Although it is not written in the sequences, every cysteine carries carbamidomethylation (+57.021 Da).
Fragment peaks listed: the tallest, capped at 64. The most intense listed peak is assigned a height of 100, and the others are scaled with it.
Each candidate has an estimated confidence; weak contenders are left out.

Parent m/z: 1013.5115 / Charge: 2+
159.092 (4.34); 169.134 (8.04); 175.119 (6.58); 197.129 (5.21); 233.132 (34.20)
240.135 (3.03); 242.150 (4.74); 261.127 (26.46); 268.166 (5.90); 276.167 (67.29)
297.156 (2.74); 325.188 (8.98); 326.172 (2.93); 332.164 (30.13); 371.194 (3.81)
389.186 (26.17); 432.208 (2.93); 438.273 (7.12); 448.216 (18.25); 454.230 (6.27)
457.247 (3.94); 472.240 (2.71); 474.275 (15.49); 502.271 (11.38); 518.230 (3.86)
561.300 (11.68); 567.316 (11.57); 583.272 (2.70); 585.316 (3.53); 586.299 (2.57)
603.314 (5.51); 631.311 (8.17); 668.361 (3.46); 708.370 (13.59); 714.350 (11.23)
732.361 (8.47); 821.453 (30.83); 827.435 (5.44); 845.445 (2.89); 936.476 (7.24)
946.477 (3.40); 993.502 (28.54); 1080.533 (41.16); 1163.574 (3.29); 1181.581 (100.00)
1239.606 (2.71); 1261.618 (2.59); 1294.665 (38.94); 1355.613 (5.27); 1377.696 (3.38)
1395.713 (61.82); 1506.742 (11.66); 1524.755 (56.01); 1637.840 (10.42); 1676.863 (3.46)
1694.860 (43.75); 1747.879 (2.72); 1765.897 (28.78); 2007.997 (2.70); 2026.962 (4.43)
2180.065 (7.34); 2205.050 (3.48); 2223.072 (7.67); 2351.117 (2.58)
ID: M[Oxidation]IAGLETITSGDLFIGDTR
P(correct): 99%
Next best: none
Chemical formula: C87H144N22O31S
Intensity explained: 90%
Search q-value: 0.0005
What each peak is:
175.119: y1
276.167: y2
448.216: y4
561.300: y5
708.370: y6
821.453: y7
936.476: y8
993.502: y9
1080.533: y10
1181.581: y11
1294.665: y12
1395.713: y13
1524.755: y14
1637.840: y15
1694.860: y16
1765.897: y17
261.127: b2
332.164: b3
389.186: b4
502.271: b5
631.311: b6
732.361: b7
845.445: b8
1163.574: y11-H2O
1377.696: y13-H2O
1506.742: y14-H2O
1676.863: y16-H2O
1747.879: y17-H2O
197.129: b2-CH4SO
268.166: b3-CH4SO
325.188: b4-CH4SO
438.273: b5-CH4SO
567.316: b6-CH4SO
668.361: b7-CH4SO
714.350: b7-H2O
827.435: b8-H2O
233.132: a2
474.275: a5
603.314: a6
242.150: int(IAG)
371.194: int(AGLE)

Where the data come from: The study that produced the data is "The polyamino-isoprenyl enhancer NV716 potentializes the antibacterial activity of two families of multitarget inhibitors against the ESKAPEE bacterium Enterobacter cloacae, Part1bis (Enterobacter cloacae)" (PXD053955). The sample was taken from Enterobacter cloacae. Sample conditions: strain: ATCC 23355; material: cell lysate; extract: streptavidin enrichment of click-labelled proteins. Cleavage enzyme: trypsin. The mass spectrometer used for acquisition was Q Exactive Plus. Fragment m/z values are singly charged equivalents where a charge could be assigned, and as recorded otherwise.